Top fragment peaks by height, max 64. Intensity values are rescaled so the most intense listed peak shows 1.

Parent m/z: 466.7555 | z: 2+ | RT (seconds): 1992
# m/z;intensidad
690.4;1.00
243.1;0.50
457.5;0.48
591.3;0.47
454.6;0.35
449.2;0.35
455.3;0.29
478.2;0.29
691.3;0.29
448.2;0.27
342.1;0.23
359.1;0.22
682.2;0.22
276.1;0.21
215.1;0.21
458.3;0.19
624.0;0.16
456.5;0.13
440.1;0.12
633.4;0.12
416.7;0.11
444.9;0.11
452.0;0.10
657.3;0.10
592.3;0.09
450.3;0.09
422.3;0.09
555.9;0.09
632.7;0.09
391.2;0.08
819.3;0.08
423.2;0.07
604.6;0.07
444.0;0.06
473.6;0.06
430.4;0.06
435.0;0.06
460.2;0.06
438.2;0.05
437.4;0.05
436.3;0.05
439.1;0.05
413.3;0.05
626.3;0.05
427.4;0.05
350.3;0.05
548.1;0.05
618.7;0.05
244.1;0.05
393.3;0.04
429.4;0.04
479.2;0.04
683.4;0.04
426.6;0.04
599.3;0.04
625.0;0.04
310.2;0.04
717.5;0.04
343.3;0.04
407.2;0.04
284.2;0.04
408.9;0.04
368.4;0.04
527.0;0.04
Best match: IEVISDTR
Match confidence: secure, 99%
Modifications: none
Formula: C39H69N11O15
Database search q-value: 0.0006
Taxon: Clostridioides difficile
Neutral mass: 931.496 Da
Matched peaks:
y2: 276.1
y3: 391.2
y4: 478.2
y5: 591.3
y6: 690.4
y7: 819.3
b2: 243.1
b3: 342.1
b4: 455.3
b6: 657.3
y4-H2O: 460.2
a2: 215.1
precursor-H2O++: 457.5
y4 isotope: 479.2
y5 isotope: 592.3
y6 isotope: 691.3

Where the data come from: The biological source of the sample is Clostridioides difficile 050-P50-2011. The study examines how Clostridioides difficile adapts to iron limitation and what role the ferric uptake regulator Fur plays, using transcriptomics, proteomics and metabolomics. Wild type and a fur mutant were grown in minimal medium with low (0.2 µM) or high (15 µM) iron and harvested in exponential phase. Cells lysed by sonication in urea/thiourea/CHAPS buffer, acetone precipitation, SDS-PAGE with lanes cut into 10 slices, in-gel trypsin digestion; nanoLC (self-packed C18, 80 min acetic acid/acetonitrile gradient) on an Orbitrap Elite. Sample details: material: cells (cytoplasmic proteome); genotype: wild type; treatment: low iron; dose: 0.2 µM iron; time: exponential growth phase; medium: Clostridium difficile minimal medium (CDMM). Protease for the digest: trypsin. The instrument was LTQ Orbitrap Elite, and the fragmentation method was CID. The fragment scans are low resolution (about ±0.5 m/z).